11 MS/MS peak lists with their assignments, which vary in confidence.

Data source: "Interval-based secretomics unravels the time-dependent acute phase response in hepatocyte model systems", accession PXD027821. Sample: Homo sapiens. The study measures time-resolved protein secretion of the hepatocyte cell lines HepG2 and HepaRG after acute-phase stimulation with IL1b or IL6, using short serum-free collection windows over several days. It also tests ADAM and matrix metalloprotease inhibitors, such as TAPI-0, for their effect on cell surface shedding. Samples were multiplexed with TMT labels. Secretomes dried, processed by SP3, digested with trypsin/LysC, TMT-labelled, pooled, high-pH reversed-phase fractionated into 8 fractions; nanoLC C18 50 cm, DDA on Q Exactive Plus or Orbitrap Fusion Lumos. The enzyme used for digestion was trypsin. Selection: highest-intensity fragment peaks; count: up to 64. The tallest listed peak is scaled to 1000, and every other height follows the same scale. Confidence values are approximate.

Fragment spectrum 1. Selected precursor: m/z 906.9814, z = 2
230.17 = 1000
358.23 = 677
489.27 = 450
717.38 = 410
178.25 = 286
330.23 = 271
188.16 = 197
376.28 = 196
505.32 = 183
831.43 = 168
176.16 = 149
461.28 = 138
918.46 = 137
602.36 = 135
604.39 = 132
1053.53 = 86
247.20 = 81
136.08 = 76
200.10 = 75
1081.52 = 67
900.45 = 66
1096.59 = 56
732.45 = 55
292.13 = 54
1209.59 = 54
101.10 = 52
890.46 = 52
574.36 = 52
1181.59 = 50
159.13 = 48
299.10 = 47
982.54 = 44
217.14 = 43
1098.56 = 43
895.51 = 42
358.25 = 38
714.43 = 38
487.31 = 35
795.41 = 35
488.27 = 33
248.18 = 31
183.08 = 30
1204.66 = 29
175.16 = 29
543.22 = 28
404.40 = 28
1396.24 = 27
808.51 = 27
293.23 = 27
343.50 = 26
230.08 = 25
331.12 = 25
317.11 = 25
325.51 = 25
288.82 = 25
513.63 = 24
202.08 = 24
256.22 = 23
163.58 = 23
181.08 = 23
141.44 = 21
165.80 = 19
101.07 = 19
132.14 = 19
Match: (+229.16)-QMIDNSYQVEK(+229.16)
ID confidence: 99%
Mods: a TMT 6/10/11-plex tag on the N-terminus and a TMT 6/10/11-plex tag on K11; Monoisotopic mass: 1811.9493 Da; Error: -0.6 ppm; Explained intensity: 74%; Measured neutral mass: 1811.948 Da
Peak identities:
* 101.07 = imm Q
* 136.08 = imm Y
* 202.08 = NS internal
* 230.08 = DN internal
* 230.17 = whole tag
* 292.13 = YQ internal
* 330.23 = a1
* 358.23 = b1
* 376.28 = y1
* 461.28 = a2
* 487.31 = y2-18
* 489.27 = b2
* 505.32 = y2
* 574.36 = a3
* 602.36 = b3
* 604.39 = y3
* 714.43 = y4-18
* 717.38 = b4
* 732.45 = y4
* 831.43 = b5
* 890.46 = a6
* 895.51 = y5
* 900.45 = b6-18
* 918.46 = b6
* 982.54 = y6
* 1053.53 = a7
* 1081.52 = b7
* 1096.59 = y7
* 1181.59 = a8
* 1209.59 = b8

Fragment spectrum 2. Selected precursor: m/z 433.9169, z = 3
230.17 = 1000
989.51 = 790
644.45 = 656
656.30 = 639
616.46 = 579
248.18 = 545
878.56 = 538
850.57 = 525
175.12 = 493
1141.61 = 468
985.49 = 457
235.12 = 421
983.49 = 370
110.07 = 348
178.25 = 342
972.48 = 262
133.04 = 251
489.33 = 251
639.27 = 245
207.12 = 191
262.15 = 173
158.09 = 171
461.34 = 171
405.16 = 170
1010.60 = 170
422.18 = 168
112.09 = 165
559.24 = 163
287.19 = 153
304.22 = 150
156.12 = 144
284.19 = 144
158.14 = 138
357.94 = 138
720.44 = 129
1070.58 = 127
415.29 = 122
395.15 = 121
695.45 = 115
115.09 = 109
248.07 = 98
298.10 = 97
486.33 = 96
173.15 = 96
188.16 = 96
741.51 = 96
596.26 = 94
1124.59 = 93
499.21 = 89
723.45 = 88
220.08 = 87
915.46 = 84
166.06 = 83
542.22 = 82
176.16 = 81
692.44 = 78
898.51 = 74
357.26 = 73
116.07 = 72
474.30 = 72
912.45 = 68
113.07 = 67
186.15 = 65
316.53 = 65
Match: (+229.16)-GK(+229.16)PHC(+57.02)SR
ID confidence: 99%
Mods: a TMT 6/10/11-plex tag on the N-terminus, a TMT 6/10/11-plex tag on K2 and carbamidomethylation on C5; Monoisotopic mass: 1298.7283 Da; Error: +0.4 ppm; Explained intensity: 47%; Measured neutral mass: 1298.729 Da
Peak identities:
* 110.07 = imm H
* 112.09 = imm R-17
* 133.04 = imm C(cam)
* 158.09 = y1-17
* 175.12 = y1
* 230.17 = whole tag
* 262.15 = y2
* 287.19 = b1
* 395.15 = PHC(+57.02) internal
* 405.16 = y3-17
* 422.18 = y3
* 542.22 = y4-17
* 559.24 = y4
* 616.46 = a2
* 639.27 = y5-17
* 644.45 = b2
* 656.30 = y5
* 741.51 = b3
* 850.57 = a4
* 878.56 = b4

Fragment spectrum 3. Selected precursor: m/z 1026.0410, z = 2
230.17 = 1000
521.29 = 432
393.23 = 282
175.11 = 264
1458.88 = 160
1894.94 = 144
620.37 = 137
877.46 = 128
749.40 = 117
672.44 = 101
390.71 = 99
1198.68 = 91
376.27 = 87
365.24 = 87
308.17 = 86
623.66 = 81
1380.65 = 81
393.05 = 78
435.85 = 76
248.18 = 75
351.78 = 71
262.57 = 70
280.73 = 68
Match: (+229.16)-YQVEQC(+57.02)VNEASIIIR
ID confidence: 90%
Mods: a TMT 6/10/11-plex tag on the N-terminus and carbamidomethylation on C6; Monoisotopic mass: 2050.0720 Da; Error: -2.2 ppm; Explained intensity: 60%; Measured neutral mass: 2050.067 Da
Peak identities:
* 230.17 = whole tag
* 365.24 = a1
* 393.23 = b1
* 521.29 = b2
* 620.37 = b3
* 672.44 = y6
* 749.40 = b4
* 877.46 = b5

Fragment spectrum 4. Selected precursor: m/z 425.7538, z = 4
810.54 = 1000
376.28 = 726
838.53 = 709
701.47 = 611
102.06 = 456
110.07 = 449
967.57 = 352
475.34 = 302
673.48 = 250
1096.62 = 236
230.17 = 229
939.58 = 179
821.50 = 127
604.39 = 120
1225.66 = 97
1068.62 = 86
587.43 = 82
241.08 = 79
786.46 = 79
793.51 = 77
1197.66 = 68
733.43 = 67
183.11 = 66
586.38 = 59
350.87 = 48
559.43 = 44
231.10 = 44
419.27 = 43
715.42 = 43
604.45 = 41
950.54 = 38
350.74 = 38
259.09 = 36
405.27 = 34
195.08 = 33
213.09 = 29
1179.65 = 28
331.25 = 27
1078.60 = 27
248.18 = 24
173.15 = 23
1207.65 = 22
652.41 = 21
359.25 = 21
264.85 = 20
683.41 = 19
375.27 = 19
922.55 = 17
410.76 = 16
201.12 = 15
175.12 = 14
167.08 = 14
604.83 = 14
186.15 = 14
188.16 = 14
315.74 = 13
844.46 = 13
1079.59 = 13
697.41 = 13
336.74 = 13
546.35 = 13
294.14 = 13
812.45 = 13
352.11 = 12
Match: (+229.16)-K(+229.16)NHEEEVK(+229.16)
ID confidence: 99%
Mods: a TMT 6/10/11-plex tag on the N-terminus, a TMT 6/10/11-plex tag on K1 and a TMT 6/10/11-plex tag on K8; Monoisotopic mass: 1698.9873 Da; Error: -0.7 ppm; Explained intensity: 89%; Measured neutral mass: 1698.986 Da
Peak identities:
* 102.06 = imm E
* 110.07 = imm H
* 230.17 = whole tag
* 231.10 = EE-28 internal
* 241.08 = EE-18 internal
* 259.09 = EE internal
* 359.25 = y1-17
* 376.28 = y1
* 410.76 = b3-18^2+
* 475.34 = y2
* 559.43 = a1
* 586.38 = y3-18
* 587.43 = b1
* 604.39 = y3
* 604.83 = b6-17^2+
* 673.48 = a2
* 701.47 = b2
* 715.42 = y4-18
* 733.43 = y4
* 810.54 = a3
* 821.50 = b3-17
* 838.53 = b3
* 844.46 = y5-18
* 939.58 = a4
* 950.54 = b4-17
* 967.57 = b4
* 1068.62 = a5
* 1078.60 = b5-18
* 1079.59 = b5-17
* 1096.62 = b5
* 1197.66 = a6
* 1207.65 = b6-18
* 1225.66 = b6

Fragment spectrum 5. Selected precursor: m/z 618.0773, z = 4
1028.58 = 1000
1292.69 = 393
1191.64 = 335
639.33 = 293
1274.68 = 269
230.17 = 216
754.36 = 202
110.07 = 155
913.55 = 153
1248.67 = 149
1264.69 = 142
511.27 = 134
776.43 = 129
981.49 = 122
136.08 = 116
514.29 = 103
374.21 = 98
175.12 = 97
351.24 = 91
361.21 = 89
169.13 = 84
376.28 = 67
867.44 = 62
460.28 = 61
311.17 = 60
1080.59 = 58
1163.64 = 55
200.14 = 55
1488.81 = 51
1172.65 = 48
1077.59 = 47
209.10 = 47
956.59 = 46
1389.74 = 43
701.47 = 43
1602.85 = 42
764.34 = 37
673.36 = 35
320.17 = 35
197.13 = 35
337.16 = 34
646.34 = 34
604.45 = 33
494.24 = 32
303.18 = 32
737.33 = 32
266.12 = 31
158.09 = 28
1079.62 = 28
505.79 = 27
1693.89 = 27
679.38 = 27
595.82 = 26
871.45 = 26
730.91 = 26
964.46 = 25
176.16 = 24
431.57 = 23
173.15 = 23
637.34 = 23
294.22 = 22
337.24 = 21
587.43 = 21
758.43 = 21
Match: (+229.16)-K(+229.16)NPDDYTPVNIDGAHAQR
ID confidence: 99%
Mods: a TMT 6/10/11-plex tag on the N-terminus and a TMT 6/10/11-plex tag on K1; Monoisotopic mass: 2468.2814 Da; Error: -0.5 ppm; Explained intensity: 77%; Measured neutral mass: 2468.280 Da
Peak identities:
* 110.07 = imm H
* 136.08 = imm Y
* 158.09 = y1-17
* 169.13 = PV-28 internal
* 175.12 = y1
* 197.13 = PV internal
* 209.10 = AH internal
* 230.17 = whole tag
* 266.12 = GAH internal
* 294.22 = b1^2+
* 303.18 = y2
* 311.17 = PVN internal
* 320.17 = y6^2+
* 337.16 = HAQ internal
* 351.24 = b2^2+
* 374.21 = y3
* 494.24 = y4-17
* 505.79 = b5-18^2+
* 511.27 = y4
* 587.43 = b1
* 639.33 = y6
* 701.47 = b2
* 737.33 = y7-17
* 754.36 = y7
* 867.44 = y8
* 913.55 = b4
* 964.46 = y9-17
* 981.49 = y9
* 1028.58 = b5
* 1191.64 = b6
* 1264.69 = a7
* 1274.68 = b7-18
* 1292.69 = b7
* 1389.74 = b8
* 1488.81 = b9
* 1602.85 = b10

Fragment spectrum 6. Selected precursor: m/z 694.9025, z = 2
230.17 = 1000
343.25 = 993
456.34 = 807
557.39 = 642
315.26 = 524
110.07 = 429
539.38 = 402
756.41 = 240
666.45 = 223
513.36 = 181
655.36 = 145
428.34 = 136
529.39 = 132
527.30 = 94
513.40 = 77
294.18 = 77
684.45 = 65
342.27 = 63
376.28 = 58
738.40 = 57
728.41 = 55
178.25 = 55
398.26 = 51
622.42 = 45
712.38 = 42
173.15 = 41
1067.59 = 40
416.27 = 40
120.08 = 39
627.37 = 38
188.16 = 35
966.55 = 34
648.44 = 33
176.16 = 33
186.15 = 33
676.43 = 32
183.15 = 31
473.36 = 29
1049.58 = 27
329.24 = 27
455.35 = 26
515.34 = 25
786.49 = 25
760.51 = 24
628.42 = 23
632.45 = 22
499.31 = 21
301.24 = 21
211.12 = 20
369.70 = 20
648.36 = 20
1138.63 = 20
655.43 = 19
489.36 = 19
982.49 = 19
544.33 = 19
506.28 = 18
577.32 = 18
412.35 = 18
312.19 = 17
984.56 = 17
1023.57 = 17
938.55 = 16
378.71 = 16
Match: (+229.16)-EFAAFFAK(+229.16)
ID confidence: 55%
Alternative assignments: something else [45%]
Measured neutral mass: 1387.790 Da
Peak identities:
* 120.08 = imm F
* 230.17 = whole tag
* 376.28 = y1
* 506.28 = b2
* 577.32 = b3
* 648.36 = b4

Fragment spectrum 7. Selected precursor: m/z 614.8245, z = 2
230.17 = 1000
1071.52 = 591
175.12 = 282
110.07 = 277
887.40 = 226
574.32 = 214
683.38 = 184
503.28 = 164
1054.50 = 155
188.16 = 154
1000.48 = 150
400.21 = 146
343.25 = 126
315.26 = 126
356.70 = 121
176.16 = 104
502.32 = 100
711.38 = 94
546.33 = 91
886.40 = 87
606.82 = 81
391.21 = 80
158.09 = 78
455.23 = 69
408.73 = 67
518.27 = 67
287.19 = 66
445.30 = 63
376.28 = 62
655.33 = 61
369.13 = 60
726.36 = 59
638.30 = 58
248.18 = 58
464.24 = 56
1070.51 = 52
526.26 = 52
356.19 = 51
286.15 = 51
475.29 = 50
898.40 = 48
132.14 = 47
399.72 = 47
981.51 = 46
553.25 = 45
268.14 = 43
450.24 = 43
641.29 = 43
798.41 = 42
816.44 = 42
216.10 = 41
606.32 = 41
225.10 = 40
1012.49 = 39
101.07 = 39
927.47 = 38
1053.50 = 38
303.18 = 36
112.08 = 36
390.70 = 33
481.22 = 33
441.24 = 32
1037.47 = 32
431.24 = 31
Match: (+229.16)-LC(+57.02)AHSQQR
ID confidence: 99%
Mods: a TMT 6/10/11-plex tag on the N-terminus and carbamidomethylation on C2; Monoisotopic mass: 1227.6345 Da; Error: -0.1 ppm; Explained intensity: 50%; Measured neutral mass: 1227.634 Da
Peak identities:
* 110.07 = imm H
* 175.12 = y1
* 230.17 = whole tag
* 286.15 = y2-17
* 303.18 = y2
* 315.26 = a1
* 343.25 = b1
* 356.19 = b4^2+
* 369.13 = C(+57.02)AH internal
* 390.70 = b5-18^2+
* 431.24 = y3
* 475.29 = a2
* 481.22 = HSQQ internal
* 503.28 = b2
* 518.27 = y4
* 546.33 = a3
* 574.32 = b3
* 638.30 = y5-17
* 655.33 = y5
* 683.38 = a4
* 711.38 = b4
* 726.36 = y6
* 798.41 = b5
* 886.40 = y7

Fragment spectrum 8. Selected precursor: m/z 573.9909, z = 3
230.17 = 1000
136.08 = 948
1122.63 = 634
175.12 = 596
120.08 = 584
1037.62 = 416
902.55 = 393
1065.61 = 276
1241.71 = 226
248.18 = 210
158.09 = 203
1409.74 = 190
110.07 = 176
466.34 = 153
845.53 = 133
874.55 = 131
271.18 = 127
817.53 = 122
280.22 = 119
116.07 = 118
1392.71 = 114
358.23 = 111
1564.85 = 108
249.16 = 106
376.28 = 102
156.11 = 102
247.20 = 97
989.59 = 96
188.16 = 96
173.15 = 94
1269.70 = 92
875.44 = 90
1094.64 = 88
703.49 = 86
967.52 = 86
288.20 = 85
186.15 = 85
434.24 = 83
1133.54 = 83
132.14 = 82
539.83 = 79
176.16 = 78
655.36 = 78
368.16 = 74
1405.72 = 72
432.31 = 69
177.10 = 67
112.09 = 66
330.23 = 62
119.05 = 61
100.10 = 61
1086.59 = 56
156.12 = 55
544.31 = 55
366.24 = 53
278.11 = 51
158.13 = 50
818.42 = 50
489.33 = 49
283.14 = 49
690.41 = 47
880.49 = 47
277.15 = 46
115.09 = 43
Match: (+229.16)-K(+229.16)GSNGYGFYLR
ID confidence: 99%
Mods: a TMT 6/10/11-plex tag on the N-terminus and a TMT 6/10/11-plex tag on K1; Monoisotopic mass: 1718.9510 Da; Error: -0.1 ppm; Explained intensity: 69%; Measured neutral mass: 1718.951 Da
Peak identities:
* 112.09 = imm R-17
* 120.08 = imm F
* 136.08 = imm Y
* 158.09 = y1-17
* 175.12 = y1
* 230.17 = whole tag
* 249.16 = YL-28 internal
* 271.18 = y2-17
* 277.15 = YL internal
* 278.11 = GYG internal
* 288.20 = y2
* 366.24 = b3^2+
* 368.16 = YGF internal
* 434.24 = y3-17
* 655.36 = y5
* 703.49 = a3
* 817.53 = a4
* 818.42 = y6
* 845.53 = b4
* 874.55 = a5
* 875.44 = y7
* 902.55 = b5
* 1037.62 = a6
* 1065.61 = b6
* 1094.64 = a7
* 1122.63 = b7
* 1133.54 = y10
* 1241.71 = a8
* 1269.70 = b8

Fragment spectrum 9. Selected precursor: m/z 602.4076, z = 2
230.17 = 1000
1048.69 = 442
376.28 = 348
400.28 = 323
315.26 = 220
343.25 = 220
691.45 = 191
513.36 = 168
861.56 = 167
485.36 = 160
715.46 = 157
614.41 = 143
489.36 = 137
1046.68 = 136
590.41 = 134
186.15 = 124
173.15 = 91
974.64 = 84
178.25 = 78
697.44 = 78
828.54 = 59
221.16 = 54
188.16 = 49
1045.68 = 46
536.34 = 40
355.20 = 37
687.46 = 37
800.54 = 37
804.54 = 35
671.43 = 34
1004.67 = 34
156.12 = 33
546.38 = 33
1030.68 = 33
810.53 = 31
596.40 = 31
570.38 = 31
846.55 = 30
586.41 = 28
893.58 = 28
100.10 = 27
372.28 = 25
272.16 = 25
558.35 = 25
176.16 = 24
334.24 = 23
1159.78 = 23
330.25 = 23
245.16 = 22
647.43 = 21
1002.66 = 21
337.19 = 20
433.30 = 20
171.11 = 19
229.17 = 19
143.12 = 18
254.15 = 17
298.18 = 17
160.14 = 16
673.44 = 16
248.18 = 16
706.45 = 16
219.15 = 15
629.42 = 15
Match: (+229.16)-LGITTIK(+229.16)
ID confidence: 99%
Mods: a TMT 6/10/11-plex tag on the N-terminus and a TMT 6/10/11-plex tag on K7; Monoisotopic mass: 1202.8004 Da; Error: +0.2 ppm; Explained intensity: 68%; Measured neutral mass: 1202.801 Da
Peak identities:
* 143.12 = GI-28 internal
* 171.11 = GI internal
* 230.17 = whole tag
* 254.15 = GIT-18 internal
* 272.16 = GIT internal
* 315.26 = a1
* 343.25 = b1
* 372.28 = a2
* 376.28 = y1
* 400.28 = b2
* 485.36 = a3
* 489.36 = y2
* 513.36 = b3
* 586.41 = a4
* 590.41 = y3
* 596.40 = b4-18
* 614.41 = b4
* 673.44 = y4-18
* 687.46 = a5
* 691.45 = y4
* 697.44 = b5-18
* 715.46 = b5
* 800.54 = a6
* 804.54 = y5
* 810.53 = b6-18
* 828.54 = b6
* 861.56 = y6

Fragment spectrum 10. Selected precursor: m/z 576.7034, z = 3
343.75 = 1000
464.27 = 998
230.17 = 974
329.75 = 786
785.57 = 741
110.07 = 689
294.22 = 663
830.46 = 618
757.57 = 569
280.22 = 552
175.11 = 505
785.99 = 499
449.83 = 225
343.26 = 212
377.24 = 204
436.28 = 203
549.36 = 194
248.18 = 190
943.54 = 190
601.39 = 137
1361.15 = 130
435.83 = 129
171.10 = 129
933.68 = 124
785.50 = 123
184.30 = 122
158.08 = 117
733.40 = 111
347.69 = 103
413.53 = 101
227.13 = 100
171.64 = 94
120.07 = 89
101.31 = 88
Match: (+229.16)-K(+229.16)VVLPTLAC(+57.02)LR
ID confidence: 99%
Mods: a TMT 6/10/11-plex tag on the N-terminus, a TMT 6/10/11-plex tag on K1 and carbamidomethylation on C9; Monoisotopic mass: 1727.0897 Da; Error: -0.8 ppm; Explained intensity: 43%; Measured neutral mass: 1727.088 Da
Peak identities:
* 230.17 = whole tag
* 294.22 = b1^2+
* 343.75 = b2^2+
* 449.83 = b4^2+
* 733.40 = y6
* 757.57 = a3
* 785.57 = b3
* 830.46 = y7
* 943.54 = y8

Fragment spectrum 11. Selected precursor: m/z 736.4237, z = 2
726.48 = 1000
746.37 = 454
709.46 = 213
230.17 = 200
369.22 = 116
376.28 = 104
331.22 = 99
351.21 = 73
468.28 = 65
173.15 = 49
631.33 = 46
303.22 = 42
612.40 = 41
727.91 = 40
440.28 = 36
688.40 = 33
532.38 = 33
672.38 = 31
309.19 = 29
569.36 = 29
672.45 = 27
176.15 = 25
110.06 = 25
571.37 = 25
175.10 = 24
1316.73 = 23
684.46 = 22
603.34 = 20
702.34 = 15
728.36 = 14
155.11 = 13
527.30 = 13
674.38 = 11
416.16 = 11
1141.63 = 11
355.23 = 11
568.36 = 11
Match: (+229.16)-THYDPPRK(+229.16)
ID confidence: 99%
Mods: a TMT 6/10/11-plex tag on the N-terminus and a TMT 6/10/11-plex tag on K8; Monoisotopic mass: 1470.8349 Da; Error: -1.4 ppm; Explained intensity: 82%; Measured neutral mass: 1470.833 Da
Peak identities:
* 230.17 = whole tag
* 303.22 = a1
* 331.22 = b1
* 351.21 = PPR internal
* 355.23 = y4-17^2+
* 376.28 = y1
* 416.16 = HYD internal
* 440.28 = a2
* 468.28 = b2
* 532.38 = y2
* 612.40 = y3-17
* 631.33 = b3
* 709.46 = y4-17
* 726.48 = y4
* 727.91 = parent-17^2+
* 728.36 = b4-18
* 746.37 = b4
* 1141.63 = y7